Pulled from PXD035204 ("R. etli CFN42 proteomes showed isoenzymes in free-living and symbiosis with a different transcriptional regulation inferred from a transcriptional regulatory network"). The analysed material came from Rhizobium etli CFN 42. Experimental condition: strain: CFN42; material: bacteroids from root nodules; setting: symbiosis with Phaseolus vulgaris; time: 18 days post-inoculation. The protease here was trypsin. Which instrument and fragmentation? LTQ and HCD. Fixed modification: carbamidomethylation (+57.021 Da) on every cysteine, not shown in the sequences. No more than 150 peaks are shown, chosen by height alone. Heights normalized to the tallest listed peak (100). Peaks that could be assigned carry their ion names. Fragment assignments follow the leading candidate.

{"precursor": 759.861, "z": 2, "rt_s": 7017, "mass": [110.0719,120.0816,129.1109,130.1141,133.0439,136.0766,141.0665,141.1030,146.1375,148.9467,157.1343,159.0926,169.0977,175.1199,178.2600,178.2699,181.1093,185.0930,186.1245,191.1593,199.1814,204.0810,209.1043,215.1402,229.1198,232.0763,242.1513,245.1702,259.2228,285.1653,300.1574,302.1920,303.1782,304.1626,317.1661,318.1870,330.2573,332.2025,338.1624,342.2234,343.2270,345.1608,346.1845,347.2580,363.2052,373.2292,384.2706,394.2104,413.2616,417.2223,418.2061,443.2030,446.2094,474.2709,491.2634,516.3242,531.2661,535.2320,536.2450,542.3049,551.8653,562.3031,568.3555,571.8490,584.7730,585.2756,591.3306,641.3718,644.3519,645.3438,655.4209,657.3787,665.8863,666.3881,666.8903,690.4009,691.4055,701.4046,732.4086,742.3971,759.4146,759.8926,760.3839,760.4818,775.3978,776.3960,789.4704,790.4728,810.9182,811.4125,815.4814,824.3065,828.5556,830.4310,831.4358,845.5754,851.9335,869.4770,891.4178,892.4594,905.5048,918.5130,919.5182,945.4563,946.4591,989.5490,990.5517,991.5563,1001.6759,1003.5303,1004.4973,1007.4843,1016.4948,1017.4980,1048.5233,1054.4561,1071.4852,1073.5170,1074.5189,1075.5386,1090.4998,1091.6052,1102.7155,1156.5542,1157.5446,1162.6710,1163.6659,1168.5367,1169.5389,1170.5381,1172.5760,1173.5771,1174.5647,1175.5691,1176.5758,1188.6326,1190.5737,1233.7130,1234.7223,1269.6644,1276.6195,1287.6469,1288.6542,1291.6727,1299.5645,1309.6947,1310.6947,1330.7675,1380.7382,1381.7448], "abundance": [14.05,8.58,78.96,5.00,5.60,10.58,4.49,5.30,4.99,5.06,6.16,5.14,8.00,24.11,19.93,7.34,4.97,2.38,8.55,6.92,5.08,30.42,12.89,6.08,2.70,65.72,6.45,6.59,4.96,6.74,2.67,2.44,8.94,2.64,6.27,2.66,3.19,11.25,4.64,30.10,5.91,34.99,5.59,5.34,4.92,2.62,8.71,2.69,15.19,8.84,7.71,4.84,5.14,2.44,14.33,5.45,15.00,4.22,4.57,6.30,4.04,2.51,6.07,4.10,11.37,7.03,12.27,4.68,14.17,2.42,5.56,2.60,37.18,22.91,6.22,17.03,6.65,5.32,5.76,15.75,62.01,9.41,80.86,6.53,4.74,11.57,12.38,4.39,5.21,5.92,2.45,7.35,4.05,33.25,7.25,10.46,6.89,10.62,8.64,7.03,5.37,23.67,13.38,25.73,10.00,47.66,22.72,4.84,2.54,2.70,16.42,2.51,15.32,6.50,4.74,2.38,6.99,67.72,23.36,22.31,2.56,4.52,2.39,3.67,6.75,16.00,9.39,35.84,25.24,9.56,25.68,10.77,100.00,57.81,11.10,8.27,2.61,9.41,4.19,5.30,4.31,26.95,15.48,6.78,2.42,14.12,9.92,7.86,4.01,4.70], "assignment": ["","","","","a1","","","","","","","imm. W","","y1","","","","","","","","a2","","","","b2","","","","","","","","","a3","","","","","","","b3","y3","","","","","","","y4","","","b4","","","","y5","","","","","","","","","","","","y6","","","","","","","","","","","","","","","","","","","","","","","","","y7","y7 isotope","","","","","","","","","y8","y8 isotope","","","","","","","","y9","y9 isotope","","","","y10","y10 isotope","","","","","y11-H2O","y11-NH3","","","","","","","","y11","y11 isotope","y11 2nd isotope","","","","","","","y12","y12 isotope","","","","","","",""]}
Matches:
1. CAITGADWLNAGNR (very strong)
Modified residues: only the fixed ones; Bond coverage: 11 of 13; Residues the ladder does not order: C1-A2, G12-N13